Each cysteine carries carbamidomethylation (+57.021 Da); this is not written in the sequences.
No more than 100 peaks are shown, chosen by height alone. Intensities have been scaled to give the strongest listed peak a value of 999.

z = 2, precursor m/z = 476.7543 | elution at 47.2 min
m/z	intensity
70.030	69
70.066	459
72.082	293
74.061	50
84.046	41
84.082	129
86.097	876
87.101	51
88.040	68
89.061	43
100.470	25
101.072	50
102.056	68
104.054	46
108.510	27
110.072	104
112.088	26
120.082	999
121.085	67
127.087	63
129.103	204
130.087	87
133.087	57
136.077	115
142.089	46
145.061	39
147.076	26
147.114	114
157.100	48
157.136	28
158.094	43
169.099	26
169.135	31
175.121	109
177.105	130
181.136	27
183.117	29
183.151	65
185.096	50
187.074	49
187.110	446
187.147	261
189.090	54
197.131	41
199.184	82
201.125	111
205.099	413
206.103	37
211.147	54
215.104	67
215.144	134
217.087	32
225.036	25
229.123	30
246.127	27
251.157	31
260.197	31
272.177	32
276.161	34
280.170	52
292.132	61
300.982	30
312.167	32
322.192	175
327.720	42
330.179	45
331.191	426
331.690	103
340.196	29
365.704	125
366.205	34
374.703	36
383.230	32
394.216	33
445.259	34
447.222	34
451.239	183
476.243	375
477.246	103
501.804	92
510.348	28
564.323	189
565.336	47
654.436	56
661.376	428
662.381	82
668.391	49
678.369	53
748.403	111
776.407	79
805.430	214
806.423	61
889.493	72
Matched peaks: Imm-F (120.082) | Imm-L/I (86.097) | Imm-P (70.066) | y5+ (661.376) | y5++ (331.191) | b2+ (205.099) | y7+ (805.430) | y4+ (564.323) | y3+ (451.239) | y2+ (322.192) | a2+ (177.105) | y6-H2O++ (365.704) | y6+ (748.403) | y1+ (175.121) | y5++ iso1 (331.690) | y5+ iso1 (662.381) | Imm-E (102.056) | Imm-F iso1 (121.085) | int(PL-CO) (183.151) | b3+ (292.132) | int(PL) (211.147) | Imm-L/I iso1 (87.101) | int(SP) (185.096) | int(SP-CO) (157.100) | y1-NH3+ (158.094) | Imm-E-H2O (84.046) | int(GS) (145.061) | b2+ iso1 (206.103) | y6++ (374.703) | y6-H2O++ iso1 (366.205) | y7-H2O++ (394.216) | Imm-R-NH3 (112.088)
Call: FGSPLEFR
Estimated confidence: near certain
Modifications: none | Formula: C45H65N11O12 | Calculated monoisotopic mass: 951.4814 Da | Backbone bonds with an ion: 7 of 7 | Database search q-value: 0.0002 | Protein: Serine/arginine repetitive matrix protein 2 (SRRM2, Q9UQ35) | Position in protein: 1327-1334 | Organism: Homo sapiens | Termini: one end was not made by the enzyme

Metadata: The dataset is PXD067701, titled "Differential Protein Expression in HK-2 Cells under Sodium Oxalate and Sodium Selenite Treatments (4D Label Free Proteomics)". The sample under study is from Homo sapiens. Conditions of this sample: strain: HK-2; material: cells. Protein digestion was performed with trypsin. Instrument: Q Exactive, HCD.